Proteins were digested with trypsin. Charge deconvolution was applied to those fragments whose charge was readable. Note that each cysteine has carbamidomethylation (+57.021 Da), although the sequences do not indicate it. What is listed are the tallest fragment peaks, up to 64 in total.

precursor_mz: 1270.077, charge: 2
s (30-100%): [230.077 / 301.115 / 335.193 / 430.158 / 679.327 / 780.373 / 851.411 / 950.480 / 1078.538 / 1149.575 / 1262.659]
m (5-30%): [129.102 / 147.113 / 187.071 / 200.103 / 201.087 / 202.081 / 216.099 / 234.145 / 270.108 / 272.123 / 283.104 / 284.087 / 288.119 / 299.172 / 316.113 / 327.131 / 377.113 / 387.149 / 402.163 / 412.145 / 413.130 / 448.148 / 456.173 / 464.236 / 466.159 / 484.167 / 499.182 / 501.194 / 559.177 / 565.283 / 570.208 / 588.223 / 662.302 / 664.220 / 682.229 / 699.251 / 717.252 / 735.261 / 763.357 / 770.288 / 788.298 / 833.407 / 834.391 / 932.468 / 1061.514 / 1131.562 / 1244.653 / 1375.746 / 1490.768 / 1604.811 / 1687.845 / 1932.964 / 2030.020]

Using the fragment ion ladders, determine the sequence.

With a charge of 2+, the precursor at m/z 1270.077 amounts to 2538.139 Da as a neutral molecule.

y ladder, read from the C-terminal end, beginning with water plus a proton (19.018):
y1 147.113: +128.095 = K
y2 234.145: +87.032 = S
y3 335.193: +101.048 = T
y4 464.236: +129.043 = E
y5 565.283: +101.047 = T
y6 679.327: +114.044 = N
y7 780.373: +101.046 = T
y8 851.411: +71.038 = A
y9 950.480: +99.069 = V
y10 1078.538: +128.058 = Q
y11 1149.575: +71.037 = A
y12 1262.659: +113.084 = L/I
y13 1375.746: +113.087 = L/I
y14 1490.768: +115.022 = D
y15 1604.811: +114.043 = N
From the last y ion up to MH+: 934.34 = unidentified residues

b series, read from the N-terminus, starting from a proton (1.007):
b2 230.077: +229.070 = a gap that may be D + N (this step gives no order)
b3 301.115: +71.038 = A
b4 430.158: +129.043 = E
b5 501.194: +71.036 = A
b6 588.223: +87.029 = S

From b 588.223, y 1604.811 and the neutral mass: 347.12 = unidentified residues

The steps fix [229.070 Da]AEAS[347.12 Da]NDLLAQVATNTETSK, where a mass stands for residues that they leave open. L is written for L/I.

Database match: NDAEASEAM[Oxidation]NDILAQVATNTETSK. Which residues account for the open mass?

- ND: calculated 229.070, observed 229.070
- EAM[Oxidation]: calculated 347.115, observed 347.12
The peptide's calculated mass is 2538.139 Da.

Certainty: secure
Peak annotations: y1 = 147.11 | y2 = 234.15 | y3 = 335.19 | y4 = 464.24 | y5 = 565.28 | y6 = 679.33 | y7 = 780.37 | y8 = 851.41 | y9 = 950.48 | y10 = 1078.54 | y11 = 1149.58 | y12 = 1262.66 | y13 = 1375.75 | y14 = 1490.77 | y15 = 1604.81 | b2 = 230.08 | b3 = 301.12 | b4 = 430.16 | b5 = 501.19 | b6 = 588.22 | y1-H2O = 129.10 | y6-NH3 = 662.30 | y8-H2O = 833.41 | y8-NH3 = 834.39 | y9-H2O = 932.47 | y10-NH3 = 1061.51 | y11-H2O = 1131.56 | y12-H2O = 1244.65 | y16-CH4SO = 1687.85 | b3-H2O = 283.10 | b3-NH3 = 284.09 | b4-H2O = 412.15 | b4-NH3 = 413.13 | b5-NH3 = 484.17 | b8-H2O = 770.29 | a2 = 202.08 | a4 = 402.16 | internal-DA = 187.07 | internal-AQ = 200.10 | internal-AE = 201.09 | internal-TN = 216.10 | internal-EAS-H2O = 270.11 | internal-AEA = 272.12 | internal-EAS = 288.12 | internal-AQV = 299.17 | internal-DAE = 316.11 | internal-M[Oxidation]ND = 377.11 | internal-DAEA = 387.15 | internal-AM[Oxidation]ND = 448.15